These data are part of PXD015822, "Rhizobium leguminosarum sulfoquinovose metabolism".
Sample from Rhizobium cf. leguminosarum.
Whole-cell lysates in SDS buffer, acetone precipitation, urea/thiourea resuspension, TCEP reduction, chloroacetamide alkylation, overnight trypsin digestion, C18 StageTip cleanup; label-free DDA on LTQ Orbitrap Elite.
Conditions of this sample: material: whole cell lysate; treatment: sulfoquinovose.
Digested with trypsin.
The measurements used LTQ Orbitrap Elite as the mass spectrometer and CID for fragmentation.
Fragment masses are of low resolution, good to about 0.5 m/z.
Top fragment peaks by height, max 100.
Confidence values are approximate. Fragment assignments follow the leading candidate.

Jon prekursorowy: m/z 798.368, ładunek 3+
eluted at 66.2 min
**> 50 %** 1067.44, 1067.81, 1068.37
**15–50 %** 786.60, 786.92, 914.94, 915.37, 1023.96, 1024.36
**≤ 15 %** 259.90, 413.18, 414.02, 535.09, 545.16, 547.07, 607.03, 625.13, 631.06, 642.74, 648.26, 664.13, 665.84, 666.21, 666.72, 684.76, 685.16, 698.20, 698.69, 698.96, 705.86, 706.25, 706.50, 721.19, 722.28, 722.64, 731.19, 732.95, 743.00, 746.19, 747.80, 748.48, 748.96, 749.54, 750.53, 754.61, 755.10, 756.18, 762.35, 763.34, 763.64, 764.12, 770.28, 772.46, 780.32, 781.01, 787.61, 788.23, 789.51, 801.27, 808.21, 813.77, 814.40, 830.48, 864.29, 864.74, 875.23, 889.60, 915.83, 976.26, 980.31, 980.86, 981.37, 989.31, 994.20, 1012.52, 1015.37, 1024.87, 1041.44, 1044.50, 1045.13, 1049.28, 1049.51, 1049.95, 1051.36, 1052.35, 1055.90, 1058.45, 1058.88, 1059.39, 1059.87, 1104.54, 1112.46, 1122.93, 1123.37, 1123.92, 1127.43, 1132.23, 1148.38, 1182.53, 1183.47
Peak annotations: 801.27 (y6); 864.74 (y15 2+); 915.37 (y16 2+ +T); 1024.36 (y18 2+ +SM); 1067.81 (y19 2+ +S); 666.21 (b6); 1058.45 (y19-H2O 2+); 980.31 (b18 2+ or y17 2+)
Leading candidate: MQSSMTTDQVAIDALHETQMR (prob. 0.99)
Molecular formula: C96H161N29O36S3
Calculated mass: 2392.0821 Da
Share of listed intensity explained: 25%
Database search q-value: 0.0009
Neutral mass: 2392.082 Da